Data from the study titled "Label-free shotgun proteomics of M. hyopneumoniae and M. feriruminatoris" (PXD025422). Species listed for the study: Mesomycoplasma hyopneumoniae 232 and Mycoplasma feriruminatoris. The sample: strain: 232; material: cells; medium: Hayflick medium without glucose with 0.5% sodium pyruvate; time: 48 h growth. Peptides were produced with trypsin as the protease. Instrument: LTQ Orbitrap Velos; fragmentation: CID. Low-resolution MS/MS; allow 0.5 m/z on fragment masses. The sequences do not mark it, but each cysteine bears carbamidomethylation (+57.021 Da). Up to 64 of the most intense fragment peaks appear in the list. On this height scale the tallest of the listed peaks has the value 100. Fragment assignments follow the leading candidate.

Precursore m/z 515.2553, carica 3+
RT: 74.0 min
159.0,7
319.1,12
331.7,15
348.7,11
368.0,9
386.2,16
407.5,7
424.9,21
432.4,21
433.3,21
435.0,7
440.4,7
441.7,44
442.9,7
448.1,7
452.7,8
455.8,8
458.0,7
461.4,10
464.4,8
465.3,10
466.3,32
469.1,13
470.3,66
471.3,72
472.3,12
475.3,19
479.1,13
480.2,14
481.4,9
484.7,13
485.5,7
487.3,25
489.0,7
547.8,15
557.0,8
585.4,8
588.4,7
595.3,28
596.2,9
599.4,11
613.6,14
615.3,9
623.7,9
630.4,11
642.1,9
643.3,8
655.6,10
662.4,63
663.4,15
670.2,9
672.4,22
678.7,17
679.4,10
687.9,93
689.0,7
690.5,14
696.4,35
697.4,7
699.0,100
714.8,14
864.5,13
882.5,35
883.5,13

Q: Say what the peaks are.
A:
319.1,y3+ +GDK
432.4,y4+ +L
595.3,y5+ +Y
696.4,y6+ +T
348.7,y6++
882.5,y7+ +W
441.7,y7++
386.2,b3+ +RDN
662.4,b5+ +LY
331.7,b5++
424.9,b6++ +W
475.3,b7++ +T
557.0,b8++ +Y
613.6,b9++ +L
642.1,b10++ +G
679.4,y6-NH3+
864.5,y7-H2O+
466.3,b7-H2O++
547.8,b8-H2O++
690.5,b11-H2O++
471.3,a4+
159.0,immonium W
596.2,y5+ isotope
663.4,b5+ isotope
697.4,y6+ isotope
883.5,y7+ isotope

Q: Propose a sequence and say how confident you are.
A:
1) RDNLYWTYLGDK (very high)